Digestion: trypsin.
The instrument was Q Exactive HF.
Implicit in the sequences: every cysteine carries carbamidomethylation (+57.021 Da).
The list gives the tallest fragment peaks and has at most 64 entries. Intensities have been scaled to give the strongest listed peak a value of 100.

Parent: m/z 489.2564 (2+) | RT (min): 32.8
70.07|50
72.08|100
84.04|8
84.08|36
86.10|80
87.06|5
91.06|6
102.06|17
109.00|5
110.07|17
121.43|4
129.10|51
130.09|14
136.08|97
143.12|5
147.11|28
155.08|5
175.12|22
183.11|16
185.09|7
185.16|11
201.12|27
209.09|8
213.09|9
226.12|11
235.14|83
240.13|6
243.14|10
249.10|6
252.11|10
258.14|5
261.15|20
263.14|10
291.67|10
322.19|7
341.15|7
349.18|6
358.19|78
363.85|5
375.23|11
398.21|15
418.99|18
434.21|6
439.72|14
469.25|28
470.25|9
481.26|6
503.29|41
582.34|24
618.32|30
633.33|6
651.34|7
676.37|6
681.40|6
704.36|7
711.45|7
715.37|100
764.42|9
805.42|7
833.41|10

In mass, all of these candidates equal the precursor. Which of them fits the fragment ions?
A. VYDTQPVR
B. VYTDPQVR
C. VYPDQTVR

Candidate C, VYPDQTVR. Count the b and y ions that match: 5 for A, 5 for B and 8 for C.

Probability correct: 0.99
Peaks accounted for:
* 70.07 = P immonium
* 72.08 = V immonium
* 84.04 = Q-17 immonium
* 136.08 = Y immonium
* 175.12 = y1
* 183.11 = internal-TV-18
* 185.09 = internal-PD-28
* 201.12 = internal-TV
* 213.09 = internal-PD
* 235.14 = a2
* 243.14 = y4-18(2+)
* 263.14 = b2
* 349.18 = y6-18(2+)
* 358.19 = y6(2+)
* 375.23 = y3
* 439.72 = y7(2+)
* 503.29 = y4
* 618.32 = y5
* 715.37 = y6
Likely interfering peptide: EVNKPTLVIAHNK (3+), giving y1 147.11, y2 261.15, y3 398.21, y4 469.25, y5 582.34, y6 681.40